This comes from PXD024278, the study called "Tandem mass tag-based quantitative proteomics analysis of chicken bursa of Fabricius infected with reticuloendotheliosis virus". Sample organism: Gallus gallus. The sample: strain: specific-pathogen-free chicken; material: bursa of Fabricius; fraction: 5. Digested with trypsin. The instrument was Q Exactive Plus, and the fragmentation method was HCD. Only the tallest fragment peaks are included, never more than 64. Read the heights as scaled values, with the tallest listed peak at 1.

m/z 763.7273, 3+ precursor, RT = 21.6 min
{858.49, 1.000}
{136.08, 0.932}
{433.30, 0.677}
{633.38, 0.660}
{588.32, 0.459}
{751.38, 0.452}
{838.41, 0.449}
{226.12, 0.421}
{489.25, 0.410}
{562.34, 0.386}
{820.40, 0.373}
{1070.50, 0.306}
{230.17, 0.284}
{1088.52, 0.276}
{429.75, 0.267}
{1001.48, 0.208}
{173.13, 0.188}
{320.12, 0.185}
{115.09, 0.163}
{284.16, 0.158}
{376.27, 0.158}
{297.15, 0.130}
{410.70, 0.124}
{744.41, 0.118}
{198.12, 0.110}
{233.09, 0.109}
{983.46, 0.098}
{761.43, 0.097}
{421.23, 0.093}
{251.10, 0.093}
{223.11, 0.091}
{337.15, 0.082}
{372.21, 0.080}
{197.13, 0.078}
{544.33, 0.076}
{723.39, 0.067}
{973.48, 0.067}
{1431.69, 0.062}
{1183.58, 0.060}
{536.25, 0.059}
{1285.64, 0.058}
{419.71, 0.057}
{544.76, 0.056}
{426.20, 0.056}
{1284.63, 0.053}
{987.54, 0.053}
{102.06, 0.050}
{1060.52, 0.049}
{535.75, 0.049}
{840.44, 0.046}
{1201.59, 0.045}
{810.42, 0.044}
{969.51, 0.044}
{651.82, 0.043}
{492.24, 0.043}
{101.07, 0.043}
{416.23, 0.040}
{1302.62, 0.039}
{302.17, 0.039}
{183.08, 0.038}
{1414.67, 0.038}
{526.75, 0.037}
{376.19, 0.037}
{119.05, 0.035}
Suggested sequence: (+229.16)-SGDVYSYSITEPQAEGK(+229.16)
Confidence: 0.99
Formula: C95[13C]8H159N21[15N]2O35
Monoisotopic mass: 2288.1578 Da
Mass error: +1.0 ppm
Intensity explained: 86%
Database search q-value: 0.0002
Organism: Gallus gallus
Precursor neutral mass: 2288.160 Da
Order not fixed by the main ion series: S1-D3
Fragment annotation: 376.27 y(1) +K(+229.16); 433.30 y(2) +G; 562.34 y(3) +E; 633.38 y(4) +A; 761.43 y(5) +Q; 858.49 y(6) +P; 429.75 y(6)^2; 987.54 y(7) +E; 489.25 b(3) +(+229.16)-SGD; 588.32 b(4) +V; 751.38 b(5) +Y; 838.41 b(6) +S; 1001.48 b(7) +Y; 1088.52 b(8) +S; 1201.59 b(9) +I; 1431.69 b(11) +TE; 544.33 y(3)-H2O; 744.41 y(5)-NH3; 372.21 y(5)-H2O^2; 421.23 y(6)-NH3^2; 969.51 y(7)-H2O; 820.40 b(6)-H2O; 983.46 b(7)-H2O; 1070.50 b(8)-H2O; 1183.58 b(9)-H2O; 1284.63 b(10)-H2O; 723.39 a(5); 973.48 a(7); 198.12 int. PQ-CO; 223.11 int. YS-CO; 226.12 int. PQ; 233.09 int. YS-H2O; 251.10 int. YS; 284.16 int. SIT-H2O; 297.15 int. PQA; 302.17 int. SIT; 426.20 int. EPQA; 101.07 immonium Q; 102.06 immonium E; 136.08 immonium Y; 230.17 whole tag; 1285.64 b(10)-H2O isotope